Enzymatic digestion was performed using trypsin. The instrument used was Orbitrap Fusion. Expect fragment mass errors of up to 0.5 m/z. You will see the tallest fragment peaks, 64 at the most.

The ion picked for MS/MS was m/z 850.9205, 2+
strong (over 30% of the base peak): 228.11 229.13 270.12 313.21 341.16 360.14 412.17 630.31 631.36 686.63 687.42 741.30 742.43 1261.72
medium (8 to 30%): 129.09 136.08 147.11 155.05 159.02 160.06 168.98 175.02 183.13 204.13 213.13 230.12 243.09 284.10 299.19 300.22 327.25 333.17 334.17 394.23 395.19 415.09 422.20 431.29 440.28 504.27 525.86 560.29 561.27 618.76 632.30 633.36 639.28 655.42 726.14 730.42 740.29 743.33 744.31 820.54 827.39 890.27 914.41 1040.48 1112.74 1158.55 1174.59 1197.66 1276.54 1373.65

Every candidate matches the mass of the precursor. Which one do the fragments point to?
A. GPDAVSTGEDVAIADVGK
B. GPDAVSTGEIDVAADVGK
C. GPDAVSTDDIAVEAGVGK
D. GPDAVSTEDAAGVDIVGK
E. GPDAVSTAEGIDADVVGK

The answer is GPDAVSTDDIAVEAGVGK, option C.

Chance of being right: 98%
Peak identities: 147.11 y_1+ | 204.13 y_2+ | 360.14 y_4+ | 431.29 y_5+ | 560.29 y_6+ | 730.42 y_8+ | 1174.59 y_12+ | 1261.72 y_13+ | 631.36 y_13++ | 155.05 b_2+ | 270.12 b_3+ | 341.16 b_4+ | 440.28 b_5+ | 743.33 b_8+ | 129.09 y_1-H2O+ | 422.20 b_5-H2O+ | 313.21 a_4+ | 744.31 b_8+ iso1